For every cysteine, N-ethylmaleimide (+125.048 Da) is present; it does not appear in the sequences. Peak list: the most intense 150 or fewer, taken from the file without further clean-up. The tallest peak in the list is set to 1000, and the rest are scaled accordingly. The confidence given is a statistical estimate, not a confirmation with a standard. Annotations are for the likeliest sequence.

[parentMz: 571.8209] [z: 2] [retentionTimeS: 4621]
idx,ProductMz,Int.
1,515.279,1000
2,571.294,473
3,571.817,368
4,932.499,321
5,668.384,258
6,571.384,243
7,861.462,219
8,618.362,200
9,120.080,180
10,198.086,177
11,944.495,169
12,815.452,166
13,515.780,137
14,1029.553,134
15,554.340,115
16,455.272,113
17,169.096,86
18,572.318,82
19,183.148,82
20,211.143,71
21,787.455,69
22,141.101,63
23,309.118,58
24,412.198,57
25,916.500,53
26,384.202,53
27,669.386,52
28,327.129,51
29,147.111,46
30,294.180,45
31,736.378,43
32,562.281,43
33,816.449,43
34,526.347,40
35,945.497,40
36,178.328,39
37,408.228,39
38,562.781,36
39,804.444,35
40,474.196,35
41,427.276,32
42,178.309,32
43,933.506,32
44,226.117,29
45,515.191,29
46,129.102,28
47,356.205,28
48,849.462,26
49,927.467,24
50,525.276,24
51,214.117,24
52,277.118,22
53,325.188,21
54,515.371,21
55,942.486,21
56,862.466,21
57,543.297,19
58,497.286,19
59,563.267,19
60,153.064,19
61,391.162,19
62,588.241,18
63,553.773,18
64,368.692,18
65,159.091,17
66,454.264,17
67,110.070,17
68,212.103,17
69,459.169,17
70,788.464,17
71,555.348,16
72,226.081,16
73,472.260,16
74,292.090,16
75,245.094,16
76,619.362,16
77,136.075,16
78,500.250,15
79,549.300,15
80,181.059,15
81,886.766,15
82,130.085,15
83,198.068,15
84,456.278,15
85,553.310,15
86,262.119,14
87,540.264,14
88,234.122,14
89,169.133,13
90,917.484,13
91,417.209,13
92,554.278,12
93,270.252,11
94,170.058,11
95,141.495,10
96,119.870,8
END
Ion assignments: 147.111 -> y1 +K; 294.180 -> y2 +F; 618.362 -> y5 +PNL; 804.444 -> y6 +W; 861.462 -> y7 +G; 932.499 -> y8 +A; 1029.553 -> y9 +P; 515.279 -> y9²⁺; 211.143 -> b2 +IP; 525.276 -> b5 +AGW; 736.378 -> b7 +PN; 849.462 -> b8 +L; 129.102 -> y1-H2O; 130.085 -> y1-NH3; 183.148 -> a2; 497.286 -> a5; 571.817 -> p²⁺; 141.101 -> int(PA-CO); 169.096 -> int(PA); 212.103 -> int(PN); 226.117 -> int(PAG); 325.188 -> int(PNL); 412.198 -> int(PAGW); 120.080 -> immonium F; 159.091 -> immonium W; 515.780 -> y9²⁺ iso1; 572.318 -> p²⁺ iso1; 619.362 -> y5 iso1; 862.466 -> y7 iso1; 933.506 -> y8 iso1
Call: IPAGWPNLFK (confidence 99%)
Modifications: none
Elemental formula: C57H83N13O12
Calculated monoisotopic mass: 1141.6284 Da
Precursor error: -1.0 ppm
Explained intensity: 52%
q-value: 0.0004
Observed mass: 1141.627 Da
Residues whose order the peaks leave open: P6-N7

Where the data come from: The study covers Yarrowia lipolytica and Rhodotorula toruloides. The sample: strain: IFO0880; material: cells; method: label-free data-dependent acquisition, Orbitrap Fusion Lumos. enzyme=trypsin. The technique used to fragment the peptides was HCD.